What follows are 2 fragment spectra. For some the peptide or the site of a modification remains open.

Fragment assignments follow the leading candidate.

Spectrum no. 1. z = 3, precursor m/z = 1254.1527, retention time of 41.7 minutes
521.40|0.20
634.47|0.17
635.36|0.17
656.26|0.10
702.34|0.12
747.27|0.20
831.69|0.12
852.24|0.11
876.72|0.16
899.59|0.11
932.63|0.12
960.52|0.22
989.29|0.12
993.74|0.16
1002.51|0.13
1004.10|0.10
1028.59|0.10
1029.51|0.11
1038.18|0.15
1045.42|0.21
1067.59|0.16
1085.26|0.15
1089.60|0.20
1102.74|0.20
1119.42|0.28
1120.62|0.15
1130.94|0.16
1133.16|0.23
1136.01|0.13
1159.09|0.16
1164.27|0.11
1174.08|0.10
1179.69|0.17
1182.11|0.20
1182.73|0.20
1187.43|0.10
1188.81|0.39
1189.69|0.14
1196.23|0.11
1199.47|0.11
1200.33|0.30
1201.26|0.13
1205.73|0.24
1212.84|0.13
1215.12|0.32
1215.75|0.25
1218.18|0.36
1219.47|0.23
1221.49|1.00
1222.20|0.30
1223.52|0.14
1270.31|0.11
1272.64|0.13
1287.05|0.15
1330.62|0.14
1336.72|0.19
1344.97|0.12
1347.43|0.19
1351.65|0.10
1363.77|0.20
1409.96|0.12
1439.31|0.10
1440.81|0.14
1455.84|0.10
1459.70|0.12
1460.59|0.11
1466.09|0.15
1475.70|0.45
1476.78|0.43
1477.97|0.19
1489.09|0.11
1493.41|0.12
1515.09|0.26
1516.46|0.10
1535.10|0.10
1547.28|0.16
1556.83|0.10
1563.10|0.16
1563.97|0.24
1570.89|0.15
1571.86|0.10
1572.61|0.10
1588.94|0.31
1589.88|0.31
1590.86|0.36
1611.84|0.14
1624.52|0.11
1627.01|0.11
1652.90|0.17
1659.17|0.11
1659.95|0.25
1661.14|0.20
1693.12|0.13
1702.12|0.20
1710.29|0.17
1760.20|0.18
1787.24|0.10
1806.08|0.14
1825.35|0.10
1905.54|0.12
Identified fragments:
- 1221.49: precursor-H3PO4^3+
- 1475.70: b12
- 1476.78: b12 isotope
- 1588.94: b13
- 1589.88: b13 isotope
- 960.52: b8
- 521.40: y4
- 1089.60: b9
- 1336.72: y21^2+ or b22-H3PO4^2+
- 634.47: y5
- 1710.29: b28-H3PO4^2+
- 876.72: y7
- 1038.18: y17-H3PO4^2+
- 1611.84: b26-H2O^2+
- 1330.62: b11-NH3
- 702.34: b6
Potential peptides:
  TGEEREEEEEEQIS(+79.97)ESES(+79.97)EDEEN(+0.98)EIIYNPK	30%
  TGEEREEEEEEQ(+0.98)IS(+79.97)ESES(+79.97)EDEENEIIYNPK	25%
  TGEEREEEEEEQISES(+79.97)ES(+79.97)EDEENEIIYNPK via the M+1 peak	10%
  TGEEREEEEEEQIS(+79.97)ES(+79.97)ESEDEENEIIYNPK via the M+1 peak	10%
Neutral mass: 3759.436 Da

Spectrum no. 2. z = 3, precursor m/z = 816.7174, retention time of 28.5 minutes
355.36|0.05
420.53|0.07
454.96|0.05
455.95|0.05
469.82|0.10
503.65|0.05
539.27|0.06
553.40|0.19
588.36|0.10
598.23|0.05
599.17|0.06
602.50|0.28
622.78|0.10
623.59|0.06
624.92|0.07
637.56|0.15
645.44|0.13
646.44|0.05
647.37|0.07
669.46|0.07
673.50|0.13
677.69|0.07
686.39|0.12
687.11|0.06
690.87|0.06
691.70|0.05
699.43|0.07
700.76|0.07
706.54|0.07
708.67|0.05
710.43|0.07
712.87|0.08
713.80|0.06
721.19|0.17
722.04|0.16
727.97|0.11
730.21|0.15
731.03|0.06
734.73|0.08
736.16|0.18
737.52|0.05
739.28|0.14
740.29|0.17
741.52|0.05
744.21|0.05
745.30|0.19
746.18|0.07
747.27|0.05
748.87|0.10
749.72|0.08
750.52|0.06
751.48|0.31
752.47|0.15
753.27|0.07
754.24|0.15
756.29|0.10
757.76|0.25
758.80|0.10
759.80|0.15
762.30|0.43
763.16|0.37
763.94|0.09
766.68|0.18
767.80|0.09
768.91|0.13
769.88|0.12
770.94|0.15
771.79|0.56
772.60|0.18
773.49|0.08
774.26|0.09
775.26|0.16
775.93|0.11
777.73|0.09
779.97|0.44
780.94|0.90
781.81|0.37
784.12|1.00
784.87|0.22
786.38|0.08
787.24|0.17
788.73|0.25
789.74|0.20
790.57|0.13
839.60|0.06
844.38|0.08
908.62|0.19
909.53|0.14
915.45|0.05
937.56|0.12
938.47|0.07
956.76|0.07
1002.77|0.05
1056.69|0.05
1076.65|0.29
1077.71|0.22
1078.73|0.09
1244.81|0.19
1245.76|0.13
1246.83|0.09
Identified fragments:
- 784.12: precursor-H3PO4^3+
- 762.30: y22^3+
- 1076.65: y12
- 1077.71: y12 isotope
- 1244.81: y14
- 908.62: y10
- 553.40: b9-H3PO4^2+
- 637.56: b11-H3PO4^2+
- 909.53: y10 isotope
- 1245.76: y14 isotope
- 673.50: b5-H3PO4
- 937.56: b7-H3PO4
- 938.47: b7-H3PO4 isotope
- 669.46: y7
- 355.36: y3-H2O
Potential peptides:
  YRQRS(+79.97)PS(+79.97)PAPAPAPAAAAGPPTR via the M+1 peak	50%
Neutral mass: 2447.130 Da (M+1 peak)

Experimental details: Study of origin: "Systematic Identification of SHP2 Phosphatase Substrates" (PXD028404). This one is from Homo sapiens. Sample conditions: strain: HEK293 SHP2 knockout; material: cells; genotype: wild-type SHP2; treatment: EGF. Cleaved with trypsin. Which instrument and fragmentation? LTQ Orbitrap Velos and CID. The fragment scans are low resolution (about ±0.5 m/z).